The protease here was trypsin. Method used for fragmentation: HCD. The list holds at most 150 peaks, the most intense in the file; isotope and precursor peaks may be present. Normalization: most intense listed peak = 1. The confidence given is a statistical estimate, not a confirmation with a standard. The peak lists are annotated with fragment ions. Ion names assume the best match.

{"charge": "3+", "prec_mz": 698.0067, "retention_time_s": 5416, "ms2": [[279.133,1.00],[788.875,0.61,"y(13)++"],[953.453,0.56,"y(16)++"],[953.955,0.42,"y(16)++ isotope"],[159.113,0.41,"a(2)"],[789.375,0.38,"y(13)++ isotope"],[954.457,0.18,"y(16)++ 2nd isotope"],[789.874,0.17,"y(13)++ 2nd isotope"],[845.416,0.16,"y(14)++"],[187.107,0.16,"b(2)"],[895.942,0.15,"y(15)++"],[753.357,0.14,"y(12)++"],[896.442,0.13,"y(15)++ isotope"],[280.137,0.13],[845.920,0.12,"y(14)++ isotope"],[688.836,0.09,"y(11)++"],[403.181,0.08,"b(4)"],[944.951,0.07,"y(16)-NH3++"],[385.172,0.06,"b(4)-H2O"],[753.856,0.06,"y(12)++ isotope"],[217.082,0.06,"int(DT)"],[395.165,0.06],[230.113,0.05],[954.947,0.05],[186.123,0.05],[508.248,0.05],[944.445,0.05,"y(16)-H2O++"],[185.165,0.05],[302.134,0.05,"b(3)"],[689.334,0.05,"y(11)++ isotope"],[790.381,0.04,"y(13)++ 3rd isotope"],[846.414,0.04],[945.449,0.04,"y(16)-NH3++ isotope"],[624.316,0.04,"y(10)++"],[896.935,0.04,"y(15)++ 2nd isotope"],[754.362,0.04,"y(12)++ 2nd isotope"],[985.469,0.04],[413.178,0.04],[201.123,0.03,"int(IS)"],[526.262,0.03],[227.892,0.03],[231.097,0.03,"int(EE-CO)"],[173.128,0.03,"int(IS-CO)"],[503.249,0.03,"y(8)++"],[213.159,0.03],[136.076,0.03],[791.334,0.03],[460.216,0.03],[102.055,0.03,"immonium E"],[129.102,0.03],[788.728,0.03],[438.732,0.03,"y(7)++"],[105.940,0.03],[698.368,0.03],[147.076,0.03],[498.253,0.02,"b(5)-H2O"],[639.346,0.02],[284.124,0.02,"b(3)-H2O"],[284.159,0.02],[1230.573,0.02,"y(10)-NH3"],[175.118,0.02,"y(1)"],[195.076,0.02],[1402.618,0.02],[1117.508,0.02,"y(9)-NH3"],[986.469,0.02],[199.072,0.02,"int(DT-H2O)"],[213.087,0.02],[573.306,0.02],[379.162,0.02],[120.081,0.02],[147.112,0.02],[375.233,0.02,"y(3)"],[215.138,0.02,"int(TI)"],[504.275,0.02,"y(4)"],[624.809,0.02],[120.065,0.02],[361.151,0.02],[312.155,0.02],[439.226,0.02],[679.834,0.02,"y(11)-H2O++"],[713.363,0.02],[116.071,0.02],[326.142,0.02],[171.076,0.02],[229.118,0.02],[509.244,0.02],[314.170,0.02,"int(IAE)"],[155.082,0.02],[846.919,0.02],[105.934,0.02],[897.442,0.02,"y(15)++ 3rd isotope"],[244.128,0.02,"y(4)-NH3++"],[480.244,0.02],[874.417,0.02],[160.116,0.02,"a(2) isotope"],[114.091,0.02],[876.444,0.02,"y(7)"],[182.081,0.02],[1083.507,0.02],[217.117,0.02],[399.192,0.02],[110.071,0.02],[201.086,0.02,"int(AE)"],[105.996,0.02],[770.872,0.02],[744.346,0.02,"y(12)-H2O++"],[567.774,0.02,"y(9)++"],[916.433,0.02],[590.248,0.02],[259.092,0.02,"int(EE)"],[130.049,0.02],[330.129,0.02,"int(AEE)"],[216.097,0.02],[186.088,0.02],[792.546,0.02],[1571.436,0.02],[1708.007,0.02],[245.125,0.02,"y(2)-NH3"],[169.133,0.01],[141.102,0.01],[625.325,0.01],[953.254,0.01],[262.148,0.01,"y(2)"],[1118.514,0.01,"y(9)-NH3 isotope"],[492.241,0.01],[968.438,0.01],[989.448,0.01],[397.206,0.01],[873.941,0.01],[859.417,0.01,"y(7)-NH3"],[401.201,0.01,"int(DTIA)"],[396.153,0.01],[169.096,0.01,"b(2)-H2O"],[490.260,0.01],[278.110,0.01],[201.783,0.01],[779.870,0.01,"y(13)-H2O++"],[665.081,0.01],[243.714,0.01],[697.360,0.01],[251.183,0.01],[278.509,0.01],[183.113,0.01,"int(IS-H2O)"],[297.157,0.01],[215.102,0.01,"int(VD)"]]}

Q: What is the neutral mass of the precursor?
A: 2090.998 Da = 3 × (m/z − 1.00728).

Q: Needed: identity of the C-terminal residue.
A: It is arginine (R).

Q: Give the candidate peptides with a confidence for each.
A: {"SVDTIAEELEESREEISR": "secure"}